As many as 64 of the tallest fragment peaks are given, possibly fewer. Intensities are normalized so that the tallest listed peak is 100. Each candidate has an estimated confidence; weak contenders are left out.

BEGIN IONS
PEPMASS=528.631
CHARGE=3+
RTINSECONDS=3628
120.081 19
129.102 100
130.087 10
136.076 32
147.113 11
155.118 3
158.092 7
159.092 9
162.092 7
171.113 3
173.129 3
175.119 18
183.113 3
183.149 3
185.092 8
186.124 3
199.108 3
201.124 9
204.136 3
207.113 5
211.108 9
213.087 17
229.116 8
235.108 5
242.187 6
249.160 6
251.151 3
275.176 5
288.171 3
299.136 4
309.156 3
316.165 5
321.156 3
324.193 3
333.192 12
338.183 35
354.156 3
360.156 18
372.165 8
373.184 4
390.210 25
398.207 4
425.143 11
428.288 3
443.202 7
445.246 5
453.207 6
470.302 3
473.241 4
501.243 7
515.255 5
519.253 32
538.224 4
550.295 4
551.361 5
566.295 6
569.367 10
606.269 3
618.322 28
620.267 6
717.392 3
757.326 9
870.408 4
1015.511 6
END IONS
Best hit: [+42.0106]-VSLKVPSNVVEGSAR, probability 0.85
PTMs: acetylation on the N-terminus
Calculated mass: 1582.8679 Da
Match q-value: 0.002
Neutral mass: 1582.871 Da
Order not shown by the fragments: V1-S2, L3-K4, P6-N8, S13-A14
Assigned peaks: 175.119 y1, 333.192 y3, 390.210 y4, 519.253 y5, 618.322 y6, 717.392 y7, 1015.511 y10, 229.116 b2, 470.302 b4, 569.367 b5, 158.092 y1-NH3, 316.165 y3-NH3, 373.184 y4-NH3, 501.243 y5-H2O, 211.108 b2-H2O, 324.193 b3-H2O, 551.361 b5-H2O, 201.124 a2, 299.136 internal-PSN, 398.207 internal-VPSN, 428.288 internal-SLKV

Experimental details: Digestion enzyme: trypsin. The measurements used Q Exactive as the mass spectrometer and HCD for fragmentation.